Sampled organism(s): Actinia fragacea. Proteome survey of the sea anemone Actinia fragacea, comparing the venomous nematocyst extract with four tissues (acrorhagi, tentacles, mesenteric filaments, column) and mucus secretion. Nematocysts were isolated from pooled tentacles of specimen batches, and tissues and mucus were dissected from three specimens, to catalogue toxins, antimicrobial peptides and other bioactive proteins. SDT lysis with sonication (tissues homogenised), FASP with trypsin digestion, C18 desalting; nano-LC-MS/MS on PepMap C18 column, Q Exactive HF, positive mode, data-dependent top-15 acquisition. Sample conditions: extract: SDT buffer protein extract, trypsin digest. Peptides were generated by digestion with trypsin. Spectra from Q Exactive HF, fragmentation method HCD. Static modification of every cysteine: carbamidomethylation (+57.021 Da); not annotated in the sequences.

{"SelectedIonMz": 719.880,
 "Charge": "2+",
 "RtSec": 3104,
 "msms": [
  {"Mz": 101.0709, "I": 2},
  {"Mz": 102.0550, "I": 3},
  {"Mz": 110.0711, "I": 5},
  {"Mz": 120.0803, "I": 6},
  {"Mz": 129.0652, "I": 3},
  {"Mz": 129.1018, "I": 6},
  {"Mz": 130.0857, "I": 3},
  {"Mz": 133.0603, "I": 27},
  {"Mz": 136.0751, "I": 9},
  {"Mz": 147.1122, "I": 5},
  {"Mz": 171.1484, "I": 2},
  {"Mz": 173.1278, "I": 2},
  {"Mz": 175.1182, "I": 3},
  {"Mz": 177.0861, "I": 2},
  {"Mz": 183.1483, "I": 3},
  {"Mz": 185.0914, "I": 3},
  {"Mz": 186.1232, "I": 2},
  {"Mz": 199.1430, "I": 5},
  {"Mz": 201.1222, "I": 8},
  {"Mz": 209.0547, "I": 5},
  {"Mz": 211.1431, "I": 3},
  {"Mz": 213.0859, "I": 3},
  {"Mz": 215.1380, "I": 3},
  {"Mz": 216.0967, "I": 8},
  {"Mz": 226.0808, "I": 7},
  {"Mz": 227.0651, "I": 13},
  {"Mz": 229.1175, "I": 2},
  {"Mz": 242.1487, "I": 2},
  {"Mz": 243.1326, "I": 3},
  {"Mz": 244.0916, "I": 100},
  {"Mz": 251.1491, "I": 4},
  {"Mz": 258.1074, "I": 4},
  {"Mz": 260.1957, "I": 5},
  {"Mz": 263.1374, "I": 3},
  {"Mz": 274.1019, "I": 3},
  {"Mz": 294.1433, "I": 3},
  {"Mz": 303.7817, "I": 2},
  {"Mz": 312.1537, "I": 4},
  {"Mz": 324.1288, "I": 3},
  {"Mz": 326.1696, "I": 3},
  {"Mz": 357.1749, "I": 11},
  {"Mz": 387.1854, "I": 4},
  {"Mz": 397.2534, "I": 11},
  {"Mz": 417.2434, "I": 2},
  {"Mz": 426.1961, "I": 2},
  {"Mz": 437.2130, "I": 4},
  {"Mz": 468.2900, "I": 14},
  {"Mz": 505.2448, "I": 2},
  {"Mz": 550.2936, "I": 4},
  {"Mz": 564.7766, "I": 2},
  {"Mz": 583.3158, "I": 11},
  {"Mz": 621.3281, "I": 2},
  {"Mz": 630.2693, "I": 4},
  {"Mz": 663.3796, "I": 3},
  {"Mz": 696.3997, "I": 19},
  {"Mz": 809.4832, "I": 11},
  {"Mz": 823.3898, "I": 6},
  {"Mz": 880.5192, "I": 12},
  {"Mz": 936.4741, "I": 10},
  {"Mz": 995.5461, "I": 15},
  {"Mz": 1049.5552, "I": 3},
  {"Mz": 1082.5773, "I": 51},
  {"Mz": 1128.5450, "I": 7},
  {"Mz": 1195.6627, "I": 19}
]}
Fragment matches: 101.0709 -> imm Q; 110.0711 -> imm H; 129.1018 -> y1-18; 130.0857 -> y1-17; 147.1122 -> y1; 173.1278 -> internal-IS-28; 201.1222 -> internal-IS; 216.0967 -> a2; 226.0808 -> b2-18; 227.0651 -> b2-17; 229.1175 -> internal-LD; 242.1487 -> internal-QI; 244.0916 -> b2; 251.1491 -> internal-HL; 260.1957 -> y2; 274.1019 -> internal-SDA; 324.1288 -> internal-DAH; 357.1749 -> b3; 387.1854 -> internal-ISDA; 397.2534 -> y3; 426.1961 -> b4-18; 437.2130 -> internal-LDAH; 468.2900 -> y4; 583.3158 -> y5; 630.2693 -> b6; 696.3997 -> y6; 809.4832 -> y7; 880.5192 -> y8; 995.5461 -> y9; 1082.5773 -> y10; 1195.6627 -> y11
Proposed peptide: DQISDAILDAHLK (very high)
Matched intensity: 71% | Cleavage: one end was not made by the enzyme